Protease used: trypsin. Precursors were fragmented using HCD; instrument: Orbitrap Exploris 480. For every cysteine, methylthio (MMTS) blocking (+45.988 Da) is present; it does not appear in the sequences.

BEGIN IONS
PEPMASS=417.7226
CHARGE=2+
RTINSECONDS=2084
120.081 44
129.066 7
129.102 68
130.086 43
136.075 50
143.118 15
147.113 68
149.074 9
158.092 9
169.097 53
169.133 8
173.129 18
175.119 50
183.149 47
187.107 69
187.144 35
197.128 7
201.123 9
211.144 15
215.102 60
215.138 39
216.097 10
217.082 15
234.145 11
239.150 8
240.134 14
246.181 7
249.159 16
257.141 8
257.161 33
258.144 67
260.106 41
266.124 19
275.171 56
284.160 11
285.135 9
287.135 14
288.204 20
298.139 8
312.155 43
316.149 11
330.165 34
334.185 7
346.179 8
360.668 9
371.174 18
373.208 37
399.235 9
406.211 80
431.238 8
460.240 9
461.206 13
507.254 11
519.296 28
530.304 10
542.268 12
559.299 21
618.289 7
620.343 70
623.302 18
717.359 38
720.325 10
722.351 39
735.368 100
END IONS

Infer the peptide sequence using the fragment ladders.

The precursor m/z of 417.7226 at charge 2+ translates to a neutral mass of 833.431 Da.

y series read C-terminus first; origin at water plus a proton (19.018):
y1 147.113: +128.095 = K
y2 275.171: +128.058 = Q
y3 406.211: +131.040 = M
y4 519.296: +113.085 = L/I
y5 620.343: +101.047 = T
y6 735.368: +115.025 = D
What is left from the last y ion to MH+: 99.07 = V

Beginning at a proton (1.007), read the b ions from the N-terminus:
b2 215.102: +214.095 = a gap that may be D + V (this step gives no order)
b3 316.149: +101.047 = T

The matched peptide is VDTLMQK, calculated mass 833.432 Da. Telling L from I takes more than these masses.

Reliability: firm, 99%
Identified fragments: 129.102 is y1-H2O, 130.086 is y1-NH3, 147.113 is y1, 187.107 is a2, 187.144 is internal TL-CO, 197.128 is internal TL-H2O, 215.102 is b2, 215.138 is internal TL, 217.082 is internal DT, 257.161 is y2-H2O, 258.144 is y2-NH3, 260.106 is internal MQ, 275.171 is y2, 298.139 is b3-H2O, 312.155 is internal DTL-H2O, 316.149 is b3, 330.165 is internal DTL, 346.179 is internal TLM, 406.211 is y3, 461.206 is internal DTLM, 519.296 is y4, 542.268 is b5-H2O, 620.343 is y5, 717.359 is y6-H2O, 735.368 is y6